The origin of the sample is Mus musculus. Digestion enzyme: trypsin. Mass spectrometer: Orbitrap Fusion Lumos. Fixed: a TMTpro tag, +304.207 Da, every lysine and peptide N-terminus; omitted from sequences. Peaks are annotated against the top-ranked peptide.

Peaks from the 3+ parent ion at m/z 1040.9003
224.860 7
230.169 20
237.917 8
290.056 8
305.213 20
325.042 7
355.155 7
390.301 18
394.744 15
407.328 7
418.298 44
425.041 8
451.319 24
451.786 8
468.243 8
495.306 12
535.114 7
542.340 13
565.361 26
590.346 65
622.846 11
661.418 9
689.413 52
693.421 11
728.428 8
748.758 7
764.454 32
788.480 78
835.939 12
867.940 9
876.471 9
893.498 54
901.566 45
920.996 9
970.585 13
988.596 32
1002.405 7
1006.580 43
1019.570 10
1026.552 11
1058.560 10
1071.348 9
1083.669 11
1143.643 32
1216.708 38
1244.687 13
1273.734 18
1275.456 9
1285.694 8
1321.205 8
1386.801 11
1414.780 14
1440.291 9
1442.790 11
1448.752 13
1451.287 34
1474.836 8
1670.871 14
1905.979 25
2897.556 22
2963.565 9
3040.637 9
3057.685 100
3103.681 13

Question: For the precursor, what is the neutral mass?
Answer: The value is 3119.679 Da, the product of (m/z − 1.00728) and 3.

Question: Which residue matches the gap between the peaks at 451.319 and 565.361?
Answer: The interval measures 114.042 and matches asparagine (N), residue mass 114.043.

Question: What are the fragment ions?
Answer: b5 (788.480), b3 (590.346), y5 (893.498), b4 (689.413), b6 (901.566), b1 (418.298), y6 (1006.580), b9 (1216.708), y4 (764.454), y7 (1143.643), b7 (988.596), y2 (565.361), y1 (451.319), whole tag (305.213), a1 (390.301), b10 (1273.734), y13-CH4SO (1670.871), y8 (1244.687), b7-H2O (970.585), y10 (1448.752), y13-CH4SO 2+ (835.939), b8-H2O (1083.669), y3 (693.421), b11 (1386.801), y8 2+ (622.846), parent-CH4SO 3+ (1019.570), a4 (661.418), y5-NH3 (876.471), y13 2+ (867.940)

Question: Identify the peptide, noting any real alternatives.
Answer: IGDVVLSIDGISAQGM(ox)THLEAQNK
Confidence: almost certain

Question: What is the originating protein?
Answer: PDZ and LIM domain protein 5 (Pdlim5, Q8CI51), residues 46 to 69.

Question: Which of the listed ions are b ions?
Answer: b1, b3, b4, b5, b6, b7, b9, b10 and b11.